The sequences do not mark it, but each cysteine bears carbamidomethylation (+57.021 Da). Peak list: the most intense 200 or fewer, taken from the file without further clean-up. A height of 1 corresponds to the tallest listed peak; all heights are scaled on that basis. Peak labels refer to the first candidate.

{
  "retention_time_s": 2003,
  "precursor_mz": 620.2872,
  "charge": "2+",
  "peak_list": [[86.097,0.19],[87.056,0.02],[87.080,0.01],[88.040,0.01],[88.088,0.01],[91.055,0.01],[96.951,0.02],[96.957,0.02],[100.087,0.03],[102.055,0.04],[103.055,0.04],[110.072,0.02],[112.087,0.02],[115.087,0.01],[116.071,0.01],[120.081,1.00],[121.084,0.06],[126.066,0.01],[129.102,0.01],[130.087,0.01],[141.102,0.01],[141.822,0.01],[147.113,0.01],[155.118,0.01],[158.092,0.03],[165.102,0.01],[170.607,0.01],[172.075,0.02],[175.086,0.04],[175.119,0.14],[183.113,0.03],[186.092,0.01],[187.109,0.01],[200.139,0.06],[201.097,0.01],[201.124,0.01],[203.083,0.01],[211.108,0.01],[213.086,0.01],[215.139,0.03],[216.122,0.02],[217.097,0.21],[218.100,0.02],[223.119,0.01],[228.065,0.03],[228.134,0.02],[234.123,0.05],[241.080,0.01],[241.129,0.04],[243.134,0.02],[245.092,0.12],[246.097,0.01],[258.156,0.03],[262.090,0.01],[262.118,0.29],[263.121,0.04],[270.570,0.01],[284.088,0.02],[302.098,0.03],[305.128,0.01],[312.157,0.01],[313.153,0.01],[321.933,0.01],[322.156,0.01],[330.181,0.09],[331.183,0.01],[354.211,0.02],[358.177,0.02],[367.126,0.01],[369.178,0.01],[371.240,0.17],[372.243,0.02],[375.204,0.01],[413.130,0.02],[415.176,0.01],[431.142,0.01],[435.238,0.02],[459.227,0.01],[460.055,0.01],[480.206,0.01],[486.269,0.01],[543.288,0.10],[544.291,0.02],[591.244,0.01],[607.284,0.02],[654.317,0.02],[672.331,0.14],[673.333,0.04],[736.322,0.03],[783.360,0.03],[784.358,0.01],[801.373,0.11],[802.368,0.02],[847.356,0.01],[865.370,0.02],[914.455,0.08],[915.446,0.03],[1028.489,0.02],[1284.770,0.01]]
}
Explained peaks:
y1 +R 175.12
y2 +M(ox) 322.16
y3 +I 435.24
y5 +GD 607.28
y6 +E 736.32
y7 +E 865.37
b2 +FN 262.12
b3 +L 375.20
y1-17 158.09
y2-64 258.16
y2-17 305.13
y3-64 371.24
y4-64 486.27
y5-64 543.29
y6-64 672.33
y7-64 801.37
y7-18 847.36
y8-64 914.46
b2-17 245.09
b3-17 358.18
a2 234.12
int NL-28 200.14
int LE-28 215.14
int NL 228.13
int LE 243.13
int EGD-18 284.09
int EGD 302.10
int EEGD 431.14
imm. L/I 86.10
imm. N 87.06
imm. D 88.04
imm. E 102.06
imm. R-17 112.09
imm. F 120.08
imm. F+i 121.08
b2-17+i 246.10
b2+i 263.12
y3-64+i 372.24
y5-64+i 544.29
y6-64+i 673.33
What it could be:
* FNLEEGDIM(ox)R	0.99
Calculated mass: 1238.5601 Da; Stretches of unproven order: F1-N2, G6-D7

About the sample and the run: The enzyme used for digestion was trypsin. Note that fragmentation was by HCD.